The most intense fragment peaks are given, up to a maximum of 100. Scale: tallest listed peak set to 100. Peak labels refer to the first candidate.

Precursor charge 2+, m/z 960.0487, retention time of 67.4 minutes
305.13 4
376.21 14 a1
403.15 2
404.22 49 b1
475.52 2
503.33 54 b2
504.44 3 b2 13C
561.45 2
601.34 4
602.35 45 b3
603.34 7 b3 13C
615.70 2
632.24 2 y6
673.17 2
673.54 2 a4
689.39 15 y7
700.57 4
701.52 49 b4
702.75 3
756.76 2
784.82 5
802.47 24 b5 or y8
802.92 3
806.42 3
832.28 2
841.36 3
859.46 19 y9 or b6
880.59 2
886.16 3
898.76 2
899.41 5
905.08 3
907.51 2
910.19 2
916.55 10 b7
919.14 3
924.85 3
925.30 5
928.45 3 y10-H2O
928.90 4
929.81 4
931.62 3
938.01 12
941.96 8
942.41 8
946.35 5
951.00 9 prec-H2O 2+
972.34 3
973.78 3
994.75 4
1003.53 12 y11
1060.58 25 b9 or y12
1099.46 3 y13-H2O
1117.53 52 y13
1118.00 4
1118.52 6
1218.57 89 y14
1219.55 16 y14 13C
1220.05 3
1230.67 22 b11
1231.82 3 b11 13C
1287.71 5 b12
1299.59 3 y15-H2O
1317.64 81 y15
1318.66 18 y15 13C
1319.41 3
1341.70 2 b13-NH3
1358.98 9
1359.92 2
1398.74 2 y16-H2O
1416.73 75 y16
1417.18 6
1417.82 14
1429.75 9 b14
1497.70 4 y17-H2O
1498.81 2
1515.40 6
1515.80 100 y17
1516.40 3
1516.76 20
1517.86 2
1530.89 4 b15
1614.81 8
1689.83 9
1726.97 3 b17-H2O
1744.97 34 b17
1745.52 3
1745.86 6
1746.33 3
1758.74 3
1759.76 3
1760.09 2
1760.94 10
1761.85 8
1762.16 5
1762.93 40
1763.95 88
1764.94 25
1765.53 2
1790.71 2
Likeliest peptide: [+304.2071]-VVVVTGGGSGIGAATVDR, 0.99
Theoretical neutral mass: 1918.0808 Da; Mass error: +1.1 ppm; Share of listed intensity explained: 67%; Protein: 3-oxoacyl-[acyl-carrier protein] reductase (KY5_7981c, A0A291QMR7); Protein's organism: Streptomyces formicae; Residues whose order the peaks leave open: G8-I11, V16-D17

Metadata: The sample under study is from Streptomyces formicae. Sample conditions: material: whole-cell biomass; medium: SFM agar; time: 5 days growth. The proteins had been digested by trypsin. The instrument was Orbitrap Eclipse, and the fragmentation method was CID. Low-resolution MS/MS; allow 0.5 m/z on fragment masses.